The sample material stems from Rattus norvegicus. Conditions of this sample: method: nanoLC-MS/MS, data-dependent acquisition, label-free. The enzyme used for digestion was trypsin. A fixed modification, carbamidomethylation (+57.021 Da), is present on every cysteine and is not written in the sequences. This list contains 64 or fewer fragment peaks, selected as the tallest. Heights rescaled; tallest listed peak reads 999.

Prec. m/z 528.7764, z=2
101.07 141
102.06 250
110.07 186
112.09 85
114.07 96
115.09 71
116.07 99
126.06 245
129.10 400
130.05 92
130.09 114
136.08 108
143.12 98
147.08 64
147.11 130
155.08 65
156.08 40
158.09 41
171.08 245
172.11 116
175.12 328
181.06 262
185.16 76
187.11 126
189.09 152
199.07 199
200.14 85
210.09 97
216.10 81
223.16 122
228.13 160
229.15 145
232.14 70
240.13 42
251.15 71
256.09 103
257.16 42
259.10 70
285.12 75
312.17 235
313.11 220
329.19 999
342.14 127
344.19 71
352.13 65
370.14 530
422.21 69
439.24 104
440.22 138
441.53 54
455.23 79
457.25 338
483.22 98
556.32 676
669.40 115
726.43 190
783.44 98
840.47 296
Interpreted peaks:
175.12  y1+ +R
232.14  y2+ +G
329.19  y3+ +P
457.25  y4+ +Q
556.32  y5+ +V
669.40  y6+ +L
726.43  y7+ +G
783.44  y8+ +G
840.47  y9+ +G
158.09  y1-NH3+
312.17  y3-NH3+
439.24  y4-H2O+
440.22  y4-NH3+
199.07  b2-H2O+
256.09  b3-H2O+
313.11  b4-H2O+
370.14  b5-H2O+
483.22  b6-H2O+
102.06  a1+
189.09  a2+
155.08  int. PG
200.14  int. VQ-CO
228.13  int. VQ
259.10  int. SGGG
101.07  imm. Q
112.09  imm. R-NH3
Ranked matches:
1) ESGGGLVQPGR: 99%
Calculated mass: 1055.5360 Da | Error: +2.2 ppm | Share of listed intensity explained: 61% | Backbone bonds with an ion: 9 of 10 | Observed mass: 1055.538 Da | Order taken from the database: E1-S2